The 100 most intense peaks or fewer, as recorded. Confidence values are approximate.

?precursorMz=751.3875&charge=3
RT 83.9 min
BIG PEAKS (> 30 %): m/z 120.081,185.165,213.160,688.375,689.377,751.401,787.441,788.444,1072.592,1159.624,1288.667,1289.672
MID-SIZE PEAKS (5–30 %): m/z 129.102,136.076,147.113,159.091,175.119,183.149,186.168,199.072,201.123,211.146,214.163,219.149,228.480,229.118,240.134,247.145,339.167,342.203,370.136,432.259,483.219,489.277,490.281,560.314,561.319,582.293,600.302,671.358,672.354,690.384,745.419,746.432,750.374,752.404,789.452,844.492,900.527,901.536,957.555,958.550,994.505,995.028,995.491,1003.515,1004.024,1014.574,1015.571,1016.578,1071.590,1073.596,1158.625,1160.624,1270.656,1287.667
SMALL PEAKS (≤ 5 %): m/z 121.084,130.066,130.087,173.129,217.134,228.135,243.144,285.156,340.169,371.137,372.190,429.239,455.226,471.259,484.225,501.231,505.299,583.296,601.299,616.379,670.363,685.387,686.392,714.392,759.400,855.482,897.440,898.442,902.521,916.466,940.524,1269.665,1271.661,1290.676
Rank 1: FVSDVEKEMETLVEAVNKGK, probability 90%
Modifications: none
Chemical formula: C98H162N24O34S
Calculated mass: 2251.1406 Da
Mass error: +0.0 ppm
Share of listed intensity explained: 10%
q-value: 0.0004
Protein: Transcriptional repressor NF-X1 (NFX1, Q12986)
Residues: 996-1015
Taxon: Homo sapiens
Measured neutral mass: 2251.141 Da
Stretches of unproven order: F1-V2, S3-L12, A15-G19
Annotation: 120.081 imm(F), 129.102 y1-H2O, 219.149 a2, 994.505 y18-H2O²⁺, 745.419 y7, 1003.515 y18²⁺, 844.492 y8, 147.113 y1, 1004.024 y18²⁺ M+1, 247.145 b2, 121.084 imm(F) M+1, 130.087 y1-NH3, 616.379 y6

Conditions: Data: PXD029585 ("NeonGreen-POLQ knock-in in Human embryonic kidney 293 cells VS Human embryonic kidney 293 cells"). Species sampled: Homo sapiens. Sample details: strain: HEK-293T; material: nuclear extract; extract: mNeonGreen-Trap immunoprecipitation. Digestion of the proteins employed trypsin. Instrument: Orbitrap Exploris 480, HCD.